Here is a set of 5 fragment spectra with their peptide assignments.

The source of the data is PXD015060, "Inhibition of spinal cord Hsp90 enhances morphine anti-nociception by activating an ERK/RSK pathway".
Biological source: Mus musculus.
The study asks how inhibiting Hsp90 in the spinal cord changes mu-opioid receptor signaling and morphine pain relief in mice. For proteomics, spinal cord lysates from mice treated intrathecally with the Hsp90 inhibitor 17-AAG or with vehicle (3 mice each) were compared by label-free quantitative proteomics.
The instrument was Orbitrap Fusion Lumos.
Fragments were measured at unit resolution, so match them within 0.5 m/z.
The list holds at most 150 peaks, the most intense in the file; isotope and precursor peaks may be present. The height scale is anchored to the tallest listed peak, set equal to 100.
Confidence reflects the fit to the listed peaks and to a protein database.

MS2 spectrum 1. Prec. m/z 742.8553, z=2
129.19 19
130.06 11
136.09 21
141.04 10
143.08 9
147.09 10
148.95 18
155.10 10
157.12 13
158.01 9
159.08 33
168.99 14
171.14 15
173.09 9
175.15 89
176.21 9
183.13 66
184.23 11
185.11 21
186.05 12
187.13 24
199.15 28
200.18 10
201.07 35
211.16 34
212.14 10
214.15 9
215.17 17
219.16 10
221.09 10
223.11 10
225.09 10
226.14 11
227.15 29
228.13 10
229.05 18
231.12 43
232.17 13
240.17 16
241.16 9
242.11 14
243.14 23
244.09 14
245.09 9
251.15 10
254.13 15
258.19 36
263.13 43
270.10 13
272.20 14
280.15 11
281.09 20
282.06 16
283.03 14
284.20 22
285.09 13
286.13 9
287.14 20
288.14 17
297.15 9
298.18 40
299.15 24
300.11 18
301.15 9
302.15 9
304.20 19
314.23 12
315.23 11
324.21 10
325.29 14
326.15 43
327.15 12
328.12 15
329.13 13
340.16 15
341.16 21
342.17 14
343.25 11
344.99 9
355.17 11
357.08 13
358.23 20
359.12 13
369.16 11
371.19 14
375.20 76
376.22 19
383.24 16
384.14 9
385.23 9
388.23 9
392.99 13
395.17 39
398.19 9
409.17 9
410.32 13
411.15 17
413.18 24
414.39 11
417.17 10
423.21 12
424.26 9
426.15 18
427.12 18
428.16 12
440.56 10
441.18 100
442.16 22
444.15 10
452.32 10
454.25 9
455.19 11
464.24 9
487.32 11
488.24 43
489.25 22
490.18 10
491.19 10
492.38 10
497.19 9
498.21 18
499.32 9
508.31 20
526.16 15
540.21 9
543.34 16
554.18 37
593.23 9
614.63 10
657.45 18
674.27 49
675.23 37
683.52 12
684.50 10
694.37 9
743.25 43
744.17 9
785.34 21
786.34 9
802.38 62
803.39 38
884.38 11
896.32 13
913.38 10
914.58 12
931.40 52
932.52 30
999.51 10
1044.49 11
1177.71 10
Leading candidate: [-18.0106]-EVDDLEQWIAER
Certainty: high, 99%
Monoisotopic mass: 1483.6943 Da
Measured neutral mass: 1483.696 Da
Identified fragments: y1-H2O at 157.12; Imm-W at 159.08; y1 at 175.15; a2 at 183.13; b2 at 211.16; y2-NH3 at 287.14; a3 at 298.18; y2 at 304.20; b3 at 326.15; y3 at 375.20; y3 13C at 376.22; a4 at 413.18; b4-H2O at 423.21; b4 at 441.18; b4 13C at 442.16; y4 at 488.24; b5 at 554.18; y5 at 674.27; y6 at 802.38; y6 13C at 803.39; y7 at 931.40; y7 13C at 932.52; y8 at 1044.49

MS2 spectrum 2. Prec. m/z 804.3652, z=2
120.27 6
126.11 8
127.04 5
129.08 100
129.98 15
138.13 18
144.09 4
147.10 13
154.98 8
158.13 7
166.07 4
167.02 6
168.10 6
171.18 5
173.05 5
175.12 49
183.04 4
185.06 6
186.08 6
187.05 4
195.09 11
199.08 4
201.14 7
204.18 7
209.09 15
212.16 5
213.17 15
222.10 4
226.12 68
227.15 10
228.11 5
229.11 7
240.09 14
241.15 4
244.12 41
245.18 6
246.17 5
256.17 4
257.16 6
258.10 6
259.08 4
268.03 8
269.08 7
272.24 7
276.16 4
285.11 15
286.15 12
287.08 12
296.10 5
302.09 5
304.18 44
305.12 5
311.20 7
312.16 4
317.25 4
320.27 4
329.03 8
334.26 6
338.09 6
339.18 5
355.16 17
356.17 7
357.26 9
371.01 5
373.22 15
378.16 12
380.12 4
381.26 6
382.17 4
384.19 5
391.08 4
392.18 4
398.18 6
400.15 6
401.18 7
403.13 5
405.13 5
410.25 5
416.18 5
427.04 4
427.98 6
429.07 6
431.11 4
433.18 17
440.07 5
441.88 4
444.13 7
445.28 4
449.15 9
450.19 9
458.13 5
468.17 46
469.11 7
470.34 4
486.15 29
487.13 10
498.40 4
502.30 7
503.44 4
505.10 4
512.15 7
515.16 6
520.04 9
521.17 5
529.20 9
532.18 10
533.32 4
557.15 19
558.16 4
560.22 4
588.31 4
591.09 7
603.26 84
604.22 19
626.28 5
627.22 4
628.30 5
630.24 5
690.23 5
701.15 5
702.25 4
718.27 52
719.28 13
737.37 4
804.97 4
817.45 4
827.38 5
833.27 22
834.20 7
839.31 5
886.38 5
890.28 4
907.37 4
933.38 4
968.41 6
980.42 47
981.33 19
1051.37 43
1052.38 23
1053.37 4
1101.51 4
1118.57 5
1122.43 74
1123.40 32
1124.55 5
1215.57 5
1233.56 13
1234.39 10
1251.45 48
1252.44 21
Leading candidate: [+42.0106]-ADKEAAFDDAVEER
Certainty: fairly high, 95%
Monoisotopic mass: 1606.7111 Da
Measured neutral mass: 1606.716 Da
Identified fragments: y1 at 175.12; b2 at 229.11; y2-NH3 at 287.08; y2 at 304.18; a3 at 329.03; b3 at 357.26; y3 at 433.18; a4 at 458.13; b4-H2O at 468.17; b4 at 486.15; b4 13C at 487.13; y4-NH3 at 515.16; a5 at 529.20; y4 at 532.18; y4 13C at 533.32; b5 at 557.15; b5 13C at 558.16; y5 at 603.26; y5 13C at 604.22; b6 at 628.30; y6 at 718.27; y6 13C at 719.28; y7 at 833.27; y7 13C at 834.20; b8 at 890.28; y8 at 980.42; y8 13C at 981.33; y9 at 1051.37; y9 13C at 1052.38; y10 at 1122.43; y10 13C at 1123.40; y11-H2O at 1233.56; y11-H2O 13C at 1234.39; y11 at 1251.45; y11 13C at 1252.44

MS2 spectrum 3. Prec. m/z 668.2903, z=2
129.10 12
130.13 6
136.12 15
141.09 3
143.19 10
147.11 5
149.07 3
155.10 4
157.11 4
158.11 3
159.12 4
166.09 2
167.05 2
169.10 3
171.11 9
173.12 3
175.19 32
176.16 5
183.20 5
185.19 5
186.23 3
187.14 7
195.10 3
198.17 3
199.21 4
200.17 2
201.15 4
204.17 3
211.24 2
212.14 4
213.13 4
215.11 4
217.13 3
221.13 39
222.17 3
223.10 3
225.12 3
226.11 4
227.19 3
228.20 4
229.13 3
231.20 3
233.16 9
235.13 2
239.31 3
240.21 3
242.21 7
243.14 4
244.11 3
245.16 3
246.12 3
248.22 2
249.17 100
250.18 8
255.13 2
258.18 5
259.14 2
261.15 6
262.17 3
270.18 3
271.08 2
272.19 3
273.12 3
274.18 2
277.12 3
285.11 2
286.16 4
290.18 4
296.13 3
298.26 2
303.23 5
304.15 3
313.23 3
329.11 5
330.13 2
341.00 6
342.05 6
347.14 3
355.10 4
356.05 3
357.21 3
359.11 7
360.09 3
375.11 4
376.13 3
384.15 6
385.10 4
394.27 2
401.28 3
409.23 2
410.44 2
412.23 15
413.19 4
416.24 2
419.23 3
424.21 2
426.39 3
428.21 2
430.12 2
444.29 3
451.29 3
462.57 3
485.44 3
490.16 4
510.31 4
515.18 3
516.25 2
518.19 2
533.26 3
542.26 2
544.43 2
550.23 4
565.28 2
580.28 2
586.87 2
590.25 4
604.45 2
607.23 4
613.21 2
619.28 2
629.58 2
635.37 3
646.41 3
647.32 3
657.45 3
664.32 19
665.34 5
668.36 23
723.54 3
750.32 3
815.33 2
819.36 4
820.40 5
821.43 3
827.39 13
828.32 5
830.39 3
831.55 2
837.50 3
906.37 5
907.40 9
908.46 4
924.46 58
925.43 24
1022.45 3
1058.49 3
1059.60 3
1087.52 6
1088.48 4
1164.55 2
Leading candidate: [-17.0265]-QHYPYGGPYDR
Certainty: high, 99%
Monoisotopic mass: 1334.5680 Da
Measured neutral mass: 1334.566 Da
Identified fragments: Imm-Y at 136.12; y1 at 175.19; a2 at 221.13; b2-H2O at 231.20; b2 at 249.17; y2-H2O at 272.19; y2 at 290.18; a3 at 384.15; b3 at 412.23; b3 13C at 413.19; y4 at 550.23; y6-NH3 at 647.32; y6 at 664.32; y6 13C at 665.34; y7 at 827.39; y7 13C at 828.32; y8-NH3 at 907.40; y8-NH3 13C at 908.46; y8 at 924.46; y8 13C at 925.43; y9 at 1087.52; y9 13C at 1088.48

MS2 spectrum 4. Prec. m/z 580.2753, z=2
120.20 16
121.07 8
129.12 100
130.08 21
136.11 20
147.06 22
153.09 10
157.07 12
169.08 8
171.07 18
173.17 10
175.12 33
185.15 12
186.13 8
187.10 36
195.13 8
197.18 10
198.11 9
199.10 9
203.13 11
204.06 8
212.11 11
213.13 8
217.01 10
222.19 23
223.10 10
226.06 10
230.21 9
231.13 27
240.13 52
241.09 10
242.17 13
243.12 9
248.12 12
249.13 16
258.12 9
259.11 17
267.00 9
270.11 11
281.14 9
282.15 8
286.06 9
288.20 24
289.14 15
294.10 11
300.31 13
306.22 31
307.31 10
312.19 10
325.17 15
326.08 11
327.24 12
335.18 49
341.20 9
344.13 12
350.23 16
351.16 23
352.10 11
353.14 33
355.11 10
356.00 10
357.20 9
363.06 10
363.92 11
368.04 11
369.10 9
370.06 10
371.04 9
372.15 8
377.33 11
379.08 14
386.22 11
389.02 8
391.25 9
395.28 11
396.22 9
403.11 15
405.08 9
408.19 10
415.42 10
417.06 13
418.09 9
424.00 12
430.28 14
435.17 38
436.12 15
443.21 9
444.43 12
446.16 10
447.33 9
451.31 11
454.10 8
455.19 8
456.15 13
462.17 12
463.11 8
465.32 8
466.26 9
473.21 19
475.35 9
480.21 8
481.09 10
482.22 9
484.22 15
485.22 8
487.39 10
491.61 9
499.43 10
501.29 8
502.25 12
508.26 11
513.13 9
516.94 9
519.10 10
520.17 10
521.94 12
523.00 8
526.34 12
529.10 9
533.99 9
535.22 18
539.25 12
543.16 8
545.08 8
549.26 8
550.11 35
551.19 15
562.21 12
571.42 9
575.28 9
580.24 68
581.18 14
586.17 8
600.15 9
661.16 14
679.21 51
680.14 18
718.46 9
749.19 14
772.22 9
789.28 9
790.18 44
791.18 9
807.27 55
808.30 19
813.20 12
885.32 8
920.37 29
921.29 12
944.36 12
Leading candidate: [-17.0265]-QKLQEDEMR
Certainty: high, 99%
Monoisotopic mass: 1158.5339 Da
Measured neutral mass: 1158.536 Da
Identified fragments: y1-H2O at 157.07; y1 at 175.12; a2 at 212.11; b2 at 240.13; y2 at 306.22; a3 at 325.17; b3-H2O at 335.18; b3 at 353.14; y3 at 435.17; y3 13C at 436.12; y4 at 550.11; y4 13C at 551.19; precursor-H2O 2+ at 571.42; y5 at 679.21; y5 13C at 680.14; y6 at 807.27; y6 13C at 808.30; y7 at 920.37; y7 13C at 921.29

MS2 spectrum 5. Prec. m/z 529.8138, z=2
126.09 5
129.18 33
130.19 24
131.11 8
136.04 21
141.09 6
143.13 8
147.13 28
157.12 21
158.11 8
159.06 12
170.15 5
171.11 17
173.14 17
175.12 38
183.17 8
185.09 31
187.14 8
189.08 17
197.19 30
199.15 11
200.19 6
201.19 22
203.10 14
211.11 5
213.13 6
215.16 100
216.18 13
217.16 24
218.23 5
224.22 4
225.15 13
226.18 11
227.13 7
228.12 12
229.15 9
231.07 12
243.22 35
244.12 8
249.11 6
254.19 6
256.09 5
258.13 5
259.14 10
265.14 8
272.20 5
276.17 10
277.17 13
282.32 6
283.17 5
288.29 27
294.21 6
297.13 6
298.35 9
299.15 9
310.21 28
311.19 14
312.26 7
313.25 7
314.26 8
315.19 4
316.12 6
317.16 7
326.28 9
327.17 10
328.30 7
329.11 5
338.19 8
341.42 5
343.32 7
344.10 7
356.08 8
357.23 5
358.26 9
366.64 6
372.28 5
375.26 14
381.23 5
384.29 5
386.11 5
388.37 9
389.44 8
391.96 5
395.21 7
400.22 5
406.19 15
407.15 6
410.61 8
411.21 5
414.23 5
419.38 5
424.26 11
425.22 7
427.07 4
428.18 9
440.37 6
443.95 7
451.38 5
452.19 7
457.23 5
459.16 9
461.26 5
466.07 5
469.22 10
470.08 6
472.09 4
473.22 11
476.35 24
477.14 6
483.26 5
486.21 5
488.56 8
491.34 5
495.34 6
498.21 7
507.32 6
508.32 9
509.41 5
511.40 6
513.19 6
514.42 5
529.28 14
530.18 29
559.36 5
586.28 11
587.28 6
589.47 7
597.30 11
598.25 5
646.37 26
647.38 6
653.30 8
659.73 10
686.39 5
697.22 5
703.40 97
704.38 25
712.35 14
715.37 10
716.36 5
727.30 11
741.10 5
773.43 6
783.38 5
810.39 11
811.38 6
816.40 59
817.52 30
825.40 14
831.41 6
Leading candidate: LEK[+42.0106]LASSLR
Certainty: high, 98%
Monoisotopic mass: 1057.6132 Da
Measured neutral mass: 1057.613 Da
Identified fragments: y1-H2O at 157.12; y1 at 175.12; a2 at 215.16; b2-H2O at 225.15; b2 at 243.22; y2 at 288.29; y3-NH3 at 358.26; y3 at 375.26; b3-H2O at 395.21; b4-H2O at 508.32; b5 at 597.30; b5 13C at 598.25; y6 at 646.37; y6 13C at 647.38; y7 at 816.40; y7 13C at 817.52